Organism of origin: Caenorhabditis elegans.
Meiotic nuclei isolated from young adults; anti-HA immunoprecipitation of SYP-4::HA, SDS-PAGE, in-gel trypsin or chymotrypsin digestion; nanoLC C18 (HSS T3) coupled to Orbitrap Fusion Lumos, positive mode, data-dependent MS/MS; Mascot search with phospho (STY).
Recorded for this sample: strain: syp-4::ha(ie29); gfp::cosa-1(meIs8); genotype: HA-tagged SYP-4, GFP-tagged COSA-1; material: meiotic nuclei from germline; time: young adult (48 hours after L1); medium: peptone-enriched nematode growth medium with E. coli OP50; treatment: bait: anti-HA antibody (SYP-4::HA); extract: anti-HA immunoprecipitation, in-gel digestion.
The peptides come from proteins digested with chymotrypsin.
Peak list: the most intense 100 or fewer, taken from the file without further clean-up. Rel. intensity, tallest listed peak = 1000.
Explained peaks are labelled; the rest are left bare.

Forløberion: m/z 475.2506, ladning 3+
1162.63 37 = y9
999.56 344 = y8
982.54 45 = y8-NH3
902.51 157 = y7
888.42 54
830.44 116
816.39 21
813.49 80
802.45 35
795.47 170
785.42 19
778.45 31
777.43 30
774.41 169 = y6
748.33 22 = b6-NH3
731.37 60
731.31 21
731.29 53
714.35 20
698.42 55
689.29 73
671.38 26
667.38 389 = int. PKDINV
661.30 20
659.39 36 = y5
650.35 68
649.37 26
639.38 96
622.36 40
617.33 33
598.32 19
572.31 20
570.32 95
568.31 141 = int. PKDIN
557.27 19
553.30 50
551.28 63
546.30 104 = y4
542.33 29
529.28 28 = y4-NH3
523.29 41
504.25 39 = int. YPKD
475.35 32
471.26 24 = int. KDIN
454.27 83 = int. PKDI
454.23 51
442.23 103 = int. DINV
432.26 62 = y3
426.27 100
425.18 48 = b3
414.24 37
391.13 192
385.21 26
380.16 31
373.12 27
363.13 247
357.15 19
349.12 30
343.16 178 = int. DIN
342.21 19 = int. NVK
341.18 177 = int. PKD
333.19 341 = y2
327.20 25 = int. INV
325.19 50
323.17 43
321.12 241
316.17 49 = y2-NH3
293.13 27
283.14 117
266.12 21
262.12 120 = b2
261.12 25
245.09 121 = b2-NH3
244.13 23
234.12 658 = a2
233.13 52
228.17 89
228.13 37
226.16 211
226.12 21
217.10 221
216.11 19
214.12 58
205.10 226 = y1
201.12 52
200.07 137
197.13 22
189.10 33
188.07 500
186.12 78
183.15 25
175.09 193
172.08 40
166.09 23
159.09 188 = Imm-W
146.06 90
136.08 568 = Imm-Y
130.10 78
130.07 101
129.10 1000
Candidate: NFYPKDINVKW
Match probability: 99%
Modifications: none | Molecular formula: C69H98N16O17 | Calculated monoisotopic mass: 1422.7296 Da | Mass error: +0.3 ppm | Bond coverage: 9 of 10 | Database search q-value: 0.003 | Observed mass: 1422.730 Da | Termini: one end was not made by the enzyme